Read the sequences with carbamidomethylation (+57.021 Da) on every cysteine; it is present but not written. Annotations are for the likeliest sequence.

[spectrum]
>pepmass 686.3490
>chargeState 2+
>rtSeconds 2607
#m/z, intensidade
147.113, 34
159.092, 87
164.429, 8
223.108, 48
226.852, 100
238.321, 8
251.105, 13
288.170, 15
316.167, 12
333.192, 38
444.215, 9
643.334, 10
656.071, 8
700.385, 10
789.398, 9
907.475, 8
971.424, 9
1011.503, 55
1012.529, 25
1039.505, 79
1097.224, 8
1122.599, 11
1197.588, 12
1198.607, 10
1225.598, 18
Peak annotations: y1+ +K at 147.113, y2+ +W at 333.192, y7+ at 907.475, b2+ +SY at 251.105, b9+ at 1039.505, b10+ +W at 1225.598, y2-NH3+ at 316.167, y3-H2O+ at 444.215, a2+ at 223.108, a10+ at 1197.588, imm W at 159.092
Best candidate: SYLTRTSTEWK
Confidence in the match: 80%

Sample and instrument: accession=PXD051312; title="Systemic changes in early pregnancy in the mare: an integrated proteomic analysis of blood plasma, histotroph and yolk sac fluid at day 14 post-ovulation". organism=Equus caballus. Sample details: health: non-pregnant; time: day 14 post-ovulation. Enzyme: trypsin. These are HCD spectra.